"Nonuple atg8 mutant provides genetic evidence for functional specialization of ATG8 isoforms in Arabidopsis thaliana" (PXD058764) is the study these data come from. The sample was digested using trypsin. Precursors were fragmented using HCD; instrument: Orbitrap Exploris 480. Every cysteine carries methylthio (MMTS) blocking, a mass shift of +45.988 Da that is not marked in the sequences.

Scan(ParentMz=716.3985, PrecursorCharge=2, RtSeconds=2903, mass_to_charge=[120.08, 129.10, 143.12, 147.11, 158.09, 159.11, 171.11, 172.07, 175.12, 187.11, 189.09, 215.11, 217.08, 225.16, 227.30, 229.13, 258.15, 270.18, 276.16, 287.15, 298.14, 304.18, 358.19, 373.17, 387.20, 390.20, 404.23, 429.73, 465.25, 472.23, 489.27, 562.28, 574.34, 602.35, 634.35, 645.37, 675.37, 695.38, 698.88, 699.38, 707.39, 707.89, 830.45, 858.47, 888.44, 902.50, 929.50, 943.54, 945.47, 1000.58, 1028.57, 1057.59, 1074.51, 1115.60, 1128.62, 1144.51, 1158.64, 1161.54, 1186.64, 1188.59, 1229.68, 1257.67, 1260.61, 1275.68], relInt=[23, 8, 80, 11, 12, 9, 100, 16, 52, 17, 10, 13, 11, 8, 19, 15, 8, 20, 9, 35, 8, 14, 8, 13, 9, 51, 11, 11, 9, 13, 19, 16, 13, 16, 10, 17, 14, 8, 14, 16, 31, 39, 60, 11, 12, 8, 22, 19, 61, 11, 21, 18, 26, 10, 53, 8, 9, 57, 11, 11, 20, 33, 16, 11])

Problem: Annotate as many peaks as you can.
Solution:
y1	175.12
y4	404.23
y6	574.34
y7	645.37
y9	830.45
y10	943.54
y12	1128.62
b2	304.18
b8	858.47
b8²⁺	429.73
b9	929.50
b9²⁺	465.25
b10	1028.57
b11	1115.60
b12	1186.64
b13	1257.67
y1-NH3	158.09
y2-NH3	229.13
y4-NH3	387.20
y13-NH3²⁺	634.35
b2-NH3	287.15
b3-NH3	358.19
b4-NH3	472.23
a10	1000.58
a12	1158.64
a13	1229.68
precursor-H2O²⁺	707.39
precursor-NH3²⁺	707.89
internal-LG-CO	143.12
internal-VS-CO	159.11
internal-LG	171.11
internal-VS	187.11
internal-AVS	258.15
imm. F	120.08

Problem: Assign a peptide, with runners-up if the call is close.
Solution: FRANLGQAAVSAAR (0.90)

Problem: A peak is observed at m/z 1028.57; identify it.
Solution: Peak m/z 1028.57 -> b10: the first 10 residues (FRANLGQAAV), charge 1+.